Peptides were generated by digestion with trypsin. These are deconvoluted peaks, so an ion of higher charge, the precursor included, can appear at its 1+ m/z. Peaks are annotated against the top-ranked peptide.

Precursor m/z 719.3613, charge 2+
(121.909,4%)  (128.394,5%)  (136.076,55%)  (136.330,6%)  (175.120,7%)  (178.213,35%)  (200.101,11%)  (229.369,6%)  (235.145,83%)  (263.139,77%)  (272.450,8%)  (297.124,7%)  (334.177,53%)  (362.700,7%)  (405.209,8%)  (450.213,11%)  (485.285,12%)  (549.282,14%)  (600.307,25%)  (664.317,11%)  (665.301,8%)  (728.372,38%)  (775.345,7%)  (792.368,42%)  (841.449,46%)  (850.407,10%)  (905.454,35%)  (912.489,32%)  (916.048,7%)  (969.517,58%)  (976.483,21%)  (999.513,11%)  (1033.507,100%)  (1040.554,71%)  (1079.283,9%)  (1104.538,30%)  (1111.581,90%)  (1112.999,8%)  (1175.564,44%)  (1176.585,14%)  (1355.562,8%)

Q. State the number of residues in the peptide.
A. A total of 13 residues.

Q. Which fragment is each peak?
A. y1 175.120, y3 450.213, y4 549.282, y5 664.317, y6 792.368, y7 905.454, y8 976.483, y9 1033.507, y10 1104.538, y11 1175.564, b2 263.139, b3 334.177, b4 405.209, y4-CH4SO 485.285, y5-CH4SO 600.307, y6-CH4SO 728.372, y6-NH3 775.345, y7-CH4SO 841.449, y8-CH4SO 912.489, y9-CH4SO 969.517, y10-CH4SO 1040.554, y11-CH4SO 1111.581, a2 235.145, internal AAG 200.101, Y immonium 136.076

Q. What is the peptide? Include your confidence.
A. VYAAGALQDVQM(ox)R, probability 99%

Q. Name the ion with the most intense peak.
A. You are looking at y9 at m/z 1033.507, which corresponds to the last 9 residues (GALQDVQMR), charge 1+.

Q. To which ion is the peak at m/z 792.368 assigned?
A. It is y6 at m/z 792.368: the last 6 residues (QDVQMR), charge 1+.